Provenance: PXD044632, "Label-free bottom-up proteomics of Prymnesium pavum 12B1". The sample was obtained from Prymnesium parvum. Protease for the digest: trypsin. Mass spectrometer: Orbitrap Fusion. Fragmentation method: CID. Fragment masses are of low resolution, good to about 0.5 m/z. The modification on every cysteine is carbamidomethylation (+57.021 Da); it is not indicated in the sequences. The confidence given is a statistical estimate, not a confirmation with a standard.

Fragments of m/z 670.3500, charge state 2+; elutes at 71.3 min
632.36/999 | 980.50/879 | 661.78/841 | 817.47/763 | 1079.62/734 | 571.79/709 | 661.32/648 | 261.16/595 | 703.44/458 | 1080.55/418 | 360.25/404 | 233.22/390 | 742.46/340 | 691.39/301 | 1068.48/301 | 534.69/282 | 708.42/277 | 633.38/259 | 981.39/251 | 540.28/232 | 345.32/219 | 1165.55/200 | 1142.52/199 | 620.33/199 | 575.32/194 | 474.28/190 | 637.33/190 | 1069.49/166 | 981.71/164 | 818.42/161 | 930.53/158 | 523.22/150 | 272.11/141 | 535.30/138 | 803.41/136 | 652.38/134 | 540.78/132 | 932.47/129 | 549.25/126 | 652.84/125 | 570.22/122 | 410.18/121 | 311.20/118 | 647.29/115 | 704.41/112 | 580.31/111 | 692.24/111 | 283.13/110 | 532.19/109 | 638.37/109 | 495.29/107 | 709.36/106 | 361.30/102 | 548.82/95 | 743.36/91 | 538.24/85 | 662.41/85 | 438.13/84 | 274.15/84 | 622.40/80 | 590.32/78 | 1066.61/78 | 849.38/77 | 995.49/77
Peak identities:
m/z 274.15: y2 +VR
m/z 345.32: y3 +A
m/z 474.28: y4 +E
m/z 575.32: y5 +T
m/z 632.36: y6 +G
m/z 703.44: y7 +A
m/z 817.47: y8 +N
m/z 980.50: y9 +Y
m/z 1079.62: y10 +V
m/z 540.28: y10++
m/z 261.16: b2 +LF
m/z 360.25: b3 +V
m/z 523.22: b4 +Y
m/z 637.33: b5 +N
m/z 708.42: b6 +A
m/z 995.49: b9 +GTE
m/z 1066.61: b10 +A
m/z 1165.55: b11 +V
m/z 620.33: b5-NH3
m/z 691.39: b6-NH3
m/z 849.38: b8-NH3
m/z 233.22: a2
m/z 495.29: a4
m/z 661.78: precursor-H2O++
m/z 361.30: b3 isotope
m/z 633.38: y6 isotope
m/z 692.24: b6-NH3 isotope
m/z 704.41: y7 isotope
m/z 709.36: b6 isotope
m/z 818.42: y8 isotope
m/z 981.39: y9 isotope
m/z 1080.55: y10 isotope
Candidates:
1. LFVYNAGTEAVR - near certain, 99%
Mass error: -5.8 ppm | Explained intensity: 65% | Protein: PDZ GRASP-type domain-containing protein (AB1Y20_023431, A0AB34JDS7) | Protein positions: 224-235 | Organism: Prymnesium parvum